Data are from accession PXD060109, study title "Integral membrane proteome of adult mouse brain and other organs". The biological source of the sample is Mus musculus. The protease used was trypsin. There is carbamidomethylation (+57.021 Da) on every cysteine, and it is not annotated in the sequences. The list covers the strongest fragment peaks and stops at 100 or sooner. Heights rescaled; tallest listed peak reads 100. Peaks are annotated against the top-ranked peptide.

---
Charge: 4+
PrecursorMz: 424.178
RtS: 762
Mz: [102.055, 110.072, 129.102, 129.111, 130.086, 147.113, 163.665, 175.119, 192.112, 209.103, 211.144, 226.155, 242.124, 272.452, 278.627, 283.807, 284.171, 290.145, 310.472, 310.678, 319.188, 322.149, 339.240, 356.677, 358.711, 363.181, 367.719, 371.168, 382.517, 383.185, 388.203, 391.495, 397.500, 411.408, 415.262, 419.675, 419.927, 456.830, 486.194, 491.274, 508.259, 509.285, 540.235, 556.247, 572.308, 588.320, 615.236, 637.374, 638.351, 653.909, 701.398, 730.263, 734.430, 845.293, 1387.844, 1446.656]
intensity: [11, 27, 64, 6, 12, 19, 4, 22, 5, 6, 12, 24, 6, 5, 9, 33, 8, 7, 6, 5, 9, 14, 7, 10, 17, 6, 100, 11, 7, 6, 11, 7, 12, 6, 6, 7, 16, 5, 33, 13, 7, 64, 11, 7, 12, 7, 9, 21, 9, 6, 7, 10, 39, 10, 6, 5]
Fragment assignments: 175.119 is y1 +R, 290.145 is y2 +D, 556.247 is y4 +HE, 278.627 is y4^2, 356.677 is y5^2 +R, 283.807 is y6^3 +H, 322.149 is y7^3 +D, 540.235 is y8^2 +D, 242.124 is b2 +(fo)-GR, 371.168 is b3 +E, 486.194 is b4 +D, 615.236 is b5 +E, 730.263 is b6 +D, 845.293 is b7 +D, 419.675 is parent-H2O^4, 419.927 is parent-NH3^4, 102.055 is imm. E, 110.072 is imm. H
Candidate peptides:
1) (fo)-GREDEDDHRHEDR (75%)
Measured neutral mass: 1692.683 Da